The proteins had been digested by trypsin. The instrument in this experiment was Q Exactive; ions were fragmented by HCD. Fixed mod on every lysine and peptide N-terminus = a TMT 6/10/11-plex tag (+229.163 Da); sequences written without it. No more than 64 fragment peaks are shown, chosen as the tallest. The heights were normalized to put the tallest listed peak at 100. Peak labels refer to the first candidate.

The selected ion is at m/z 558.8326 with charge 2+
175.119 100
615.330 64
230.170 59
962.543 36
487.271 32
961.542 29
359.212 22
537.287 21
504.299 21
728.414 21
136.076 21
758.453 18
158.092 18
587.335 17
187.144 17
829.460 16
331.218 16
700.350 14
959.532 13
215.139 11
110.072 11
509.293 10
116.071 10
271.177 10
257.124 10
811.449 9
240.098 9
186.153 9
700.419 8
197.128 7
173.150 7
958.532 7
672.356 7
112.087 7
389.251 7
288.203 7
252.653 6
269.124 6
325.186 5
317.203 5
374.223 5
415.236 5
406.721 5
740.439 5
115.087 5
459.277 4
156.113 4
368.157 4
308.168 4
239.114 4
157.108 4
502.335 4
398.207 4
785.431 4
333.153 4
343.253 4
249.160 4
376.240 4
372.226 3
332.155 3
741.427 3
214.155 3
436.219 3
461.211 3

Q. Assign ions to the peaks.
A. y(1) 175.12, b(3) 615.33, whole tag 230.17, b(2) 487.27, b(1) 359.21, b(4) 728.41, y(6) 758.45, y(1)-NH3 158.09, a(3) 587.34, int. IT-CO 187.14, b(5) 829.46, a(1) 331.22, int. IT 215.14, y(2)-NH3 271.18, int. QQ 257.12, b(5)-H2O 811.45, a(4) 700.42, int. IT-H2O 197.13, immonium R-NH3 112.09, y(3) 389.25, y(2) 288.20, y(6)-H2O 740.44, a(2) 459.28, y(1)-H2O 157.11, y(4) 502.34, y(3)-NH3 372.23, y(6)-NH3 741.43

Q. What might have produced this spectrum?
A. EQQITIR
ID confidence: confident, 99%

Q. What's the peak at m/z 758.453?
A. What appears at m/z 758.453 is y(6), namely the last 6 residues (QQITIR), charge 1+.

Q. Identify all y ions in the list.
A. y1, y2, y3, y4 and y6.